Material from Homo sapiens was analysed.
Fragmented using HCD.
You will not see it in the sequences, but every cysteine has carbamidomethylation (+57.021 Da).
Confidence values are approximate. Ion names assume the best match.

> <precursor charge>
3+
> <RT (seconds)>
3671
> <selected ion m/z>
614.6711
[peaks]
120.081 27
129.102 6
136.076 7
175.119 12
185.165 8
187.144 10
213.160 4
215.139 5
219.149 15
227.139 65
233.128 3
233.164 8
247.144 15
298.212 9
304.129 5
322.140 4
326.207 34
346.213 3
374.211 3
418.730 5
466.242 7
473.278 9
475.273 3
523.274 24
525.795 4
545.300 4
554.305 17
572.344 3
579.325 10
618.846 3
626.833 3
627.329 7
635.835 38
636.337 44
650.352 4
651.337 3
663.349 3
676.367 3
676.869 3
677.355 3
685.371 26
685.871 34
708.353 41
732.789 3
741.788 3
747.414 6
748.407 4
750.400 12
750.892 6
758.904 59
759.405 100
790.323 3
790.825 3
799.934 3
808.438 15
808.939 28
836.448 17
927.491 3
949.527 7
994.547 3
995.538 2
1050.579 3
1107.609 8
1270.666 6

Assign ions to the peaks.
- y6+, 708.353
- y7+, 836.448
- y7++, 418.730
- y8+, 949.527
- y8++, 475.273
- y9+, 1050.579
- y9++, 525.795
- y10+, 1107.609
- y10++, 554.305
- y11+, 1270.666
- y11++, 635.835
- y12++, 685.371
- y13++, 758.904
- y14++, 808.438
- b2+, 227.139
- b3+, 326.207
- b4+, 473.278
- b5+, 572.344
- y10-H2O++, 545.300
- y11-H2O++, 626.833
- y11-NH3++, 627.329
- y12-H2O++, 676.367
- a3+, 298.212
- internal LV-CO, 185.165
- internal TL-CO, 187.144
- internal LV, 213.160
- internal TL, 215.139
- internal VF-CO, 219.149
- internal VF, 247.144
- internal YGT-H2O, 304.129
- internal YGT, 322.140
- internal VFV, 346.213
- Imm-F, 120.081
- Imm-Y, 136.076
- y11++ 13C, 636.337
- y12-H2O++ 13C, 676.869
- y12++ 13C, 685.871
- y13++ 13C, 759.405
- y14++ 13C, 808.939

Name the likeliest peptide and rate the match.
#1 [Acetyl]-ALVFVYGTLKRGQPNH, 98%

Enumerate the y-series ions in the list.
y6, y7, y8, y9, y10, y11, y12, y13 and y14.